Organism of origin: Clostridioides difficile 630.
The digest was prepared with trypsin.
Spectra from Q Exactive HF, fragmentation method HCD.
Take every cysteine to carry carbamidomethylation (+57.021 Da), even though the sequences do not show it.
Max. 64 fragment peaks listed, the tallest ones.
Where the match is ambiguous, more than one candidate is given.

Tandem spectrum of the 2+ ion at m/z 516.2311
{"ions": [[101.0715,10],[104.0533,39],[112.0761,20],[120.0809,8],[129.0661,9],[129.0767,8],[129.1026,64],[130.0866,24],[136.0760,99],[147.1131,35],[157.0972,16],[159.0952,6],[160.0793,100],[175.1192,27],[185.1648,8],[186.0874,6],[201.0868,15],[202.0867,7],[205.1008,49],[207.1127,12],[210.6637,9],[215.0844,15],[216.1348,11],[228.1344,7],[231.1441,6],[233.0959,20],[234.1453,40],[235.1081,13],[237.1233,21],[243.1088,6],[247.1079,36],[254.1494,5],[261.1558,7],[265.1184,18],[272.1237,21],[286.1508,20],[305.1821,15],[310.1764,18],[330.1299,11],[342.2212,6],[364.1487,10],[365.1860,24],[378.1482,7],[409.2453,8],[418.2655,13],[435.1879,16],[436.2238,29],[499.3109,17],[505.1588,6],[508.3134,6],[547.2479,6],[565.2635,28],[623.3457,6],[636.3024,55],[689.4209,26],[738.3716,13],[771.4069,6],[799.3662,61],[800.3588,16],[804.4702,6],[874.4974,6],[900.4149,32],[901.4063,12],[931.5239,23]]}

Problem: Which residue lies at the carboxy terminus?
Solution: Lysine, i.e. K.

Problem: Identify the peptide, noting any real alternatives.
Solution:
- MTYAEAMSK (firm, 99%)

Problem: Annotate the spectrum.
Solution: [(104.0533, "Imm-M"), (129.1026, "y1-H2O"), (130.0866, "y1-NH3"), (136.0760, "Imm-Y"), (147.1131, "y1"), (201.0868, "internal AE"), (205.1008, "a2"), (207.1127, "internal YA-CO"), (215.0844, "b2-H2O"), (216.1348, "y2-H2O"), (233.0959, "b2"), (234.1453, "y2"), (235.1081, "internal YA"), (237.1233, "internal TY-CO"), (247.1079, "internal TY-H2O"), (265.1184, "internal TY"), (272.1237, "internal AEA"), (364.1487, "internal YAE"), (365.1860, "y3"), (378.1482, "b3-H2O"), (435.1879, "internal YAEA"), (436.2238, "y4"), (565.2635, "y5"), (636.3024, "y6"), (799.3662, "y7"), (900.4149, "y8")]

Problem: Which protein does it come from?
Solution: Aspartate--tRNA ligase (aspS, Q183H4), residues 279 to 287.

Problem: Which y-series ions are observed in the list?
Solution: y1, y2, y3, y4, y5, y6, y7 and y8.

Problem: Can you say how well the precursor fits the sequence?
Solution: The m/z calculates to 516.2305, so the error is +1.3 ppm.